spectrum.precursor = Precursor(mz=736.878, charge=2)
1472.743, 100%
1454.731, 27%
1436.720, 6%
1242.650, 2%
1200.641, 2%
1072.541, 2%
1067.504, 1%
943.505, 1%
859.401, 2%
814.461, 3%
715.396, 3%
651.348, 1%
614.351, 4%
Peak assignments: 614.351 y5, 715.396 y6 +T, 814.461 y7 +V, 943.505 y8 +E, 1072.541 y9 +E, 1200.641 y10 +K, 651.348 y11²⁺ +T, 859.401 b7, 1472.743 precursor
Assignment: [+42.0106]-ETKEEVTPEQLK
Match confidence: 0.40

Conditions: Organisms in this study: Caenorhabditis elegans and Homo sapiens. The sample: strain: Flp-In T-REx 293 (HEK293-derived). For digestion, trypsin was used. Spectra from timsTOF Pro.